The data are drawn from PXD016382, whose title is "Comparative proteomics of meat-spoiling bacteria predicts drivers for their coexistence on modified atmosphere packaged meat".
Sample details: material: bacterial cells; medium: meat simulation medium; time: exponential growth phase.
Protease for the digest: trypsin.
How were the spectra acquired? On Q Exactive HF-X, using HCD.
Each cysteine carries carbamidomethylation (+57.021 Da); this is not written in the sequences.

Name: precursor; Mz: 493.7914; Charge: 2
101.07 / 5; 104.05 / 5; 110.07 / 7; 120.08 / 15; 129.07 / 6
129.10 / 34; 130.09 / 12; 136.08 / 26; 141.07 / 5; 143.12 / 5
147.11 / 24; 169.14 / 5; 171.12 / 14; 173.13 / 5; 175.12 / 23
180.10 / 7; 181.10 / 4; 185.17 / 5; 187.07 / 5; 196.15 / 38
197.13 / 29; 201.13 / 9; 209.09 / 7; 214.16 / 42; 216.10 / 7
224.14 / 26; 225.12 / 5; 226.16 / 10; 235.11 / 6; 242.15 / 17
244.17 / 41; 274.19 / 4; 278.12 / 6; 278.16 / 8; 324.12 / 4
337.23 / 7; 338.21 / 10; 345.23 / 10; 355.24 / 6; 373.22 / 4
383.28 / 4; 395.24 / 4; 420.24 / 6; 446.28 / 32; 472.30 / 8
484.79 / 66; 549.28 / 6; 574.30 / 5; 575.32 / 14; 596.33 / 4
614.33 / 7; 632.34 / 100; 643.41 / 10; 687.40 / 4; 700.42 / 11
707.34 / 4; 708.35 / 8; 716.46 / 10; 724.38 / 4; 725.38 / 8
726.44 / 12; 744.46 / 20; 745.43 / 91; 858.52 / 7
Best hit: QLLGETAVR
Chance of being right: 0.65
Other possibilities: QILGETAVR 0.30
The sequence fits with Ile and with Leu.
Measured neutral mass: 985.568 Da
What each peak is (top candidate): 632.34 -> y6+; 745.43 -> y7+; 484.79 -> precursor-H2O++; 214.16 -> a2+; 446.28 -> y4+; 224.14 -> b2-H2O+; 175.12 -> y1+; 242.15 -> b2+; 575.32 -> y5+; 171.12 -> int. LG; 345.23 -> y3+; 338.21 -> b3-NH3+; 614.33 -> y6-H2O+; 337.23 -> b3-H2O+; 858.52 -> y8+; 355.24 -> b3+; 101.07 -> a1+; 143.12 -> int. LG-CO; 187.07 -> int. GE; 225.12 -> b2-NH3+; 274.19 -> y2+; 395.24 -> b4-NH3+; 373.22 -> y7++